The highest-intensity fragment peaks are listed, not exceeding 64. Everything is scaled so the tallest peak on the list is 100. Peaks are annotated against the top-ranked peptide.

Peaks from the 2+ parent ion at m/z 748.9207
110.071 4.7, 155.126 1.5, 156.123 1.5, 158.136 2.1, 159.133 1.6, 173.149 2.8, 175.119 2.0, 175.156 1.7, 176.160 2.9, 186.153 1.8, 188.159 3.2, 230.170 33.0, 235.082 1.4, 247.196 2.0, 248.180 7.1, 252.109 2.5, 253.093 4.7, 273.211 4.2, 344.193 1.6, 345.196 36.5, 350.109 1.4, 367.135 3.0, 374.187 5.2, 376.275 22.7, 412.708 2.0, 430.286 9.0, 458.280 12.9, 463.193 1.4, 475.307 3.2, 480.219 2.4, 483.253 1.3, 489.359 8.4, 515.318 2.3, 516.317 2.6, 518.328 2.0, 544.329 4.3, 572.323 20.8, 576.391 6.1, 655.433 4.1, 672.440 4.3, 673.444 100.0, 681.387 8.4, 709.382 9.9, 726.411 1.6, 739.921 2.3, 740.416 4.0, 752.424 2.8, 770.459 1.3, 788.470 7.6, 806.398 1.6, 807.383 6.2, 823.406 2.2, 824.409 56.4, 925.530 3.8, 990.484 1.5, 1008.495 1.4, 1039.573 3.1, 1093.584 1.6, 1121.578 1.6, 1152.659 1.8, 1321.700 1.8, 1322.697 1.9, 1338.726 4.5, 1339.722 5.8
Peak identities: 376.28 = y1; 489.36 = y2; 576.39 = y3; 673.44 = y4; 788.47 = y5; 925.53 = y6; 1039.57 = y7; 1152.66 = y8; 345.20 = b1; 458.28 = b2; 572.32 = b3; 709.38 = b4; 824.41 = b5; 412.71 = b5++; 1008.50 = b7; 1121.58 = b8; 655.43 = y4-H2O; 770.46 = y5-H2O; 806.40 = b5-H2O; 807.38 = b5-NH3; 990.48 = b7-H2O; 430.29 = a2; 544.33 = a3; 681.39 = a4; 1093.58 = a8; 739.92 = prec-H2O++; 740.42 = prec-NH3++; 252.11 = int. NH; 253.09 = int. HD; 367.14 = int. NHD; 480.22 = int. INHD; 110.07 = immonium H; 230.17 = cleaved tag
Leading candidate: [TMT6plex]-DINHDPSLK[TMT6plex] (near certain)
Modifications: a TMT 6/10/11-plex tag on the N-terminus and a TMT 6/10/11-plex tag on K9
Calculated monoisotopic mass: 1495.8400 Da
Observed mass: 1495.827 Da

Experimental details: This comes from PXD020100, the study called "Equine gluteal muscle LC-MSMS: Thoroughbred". Biological source: Equus caballus. Protein cleavage by trypsin. Source instrument: Q Exactive HF.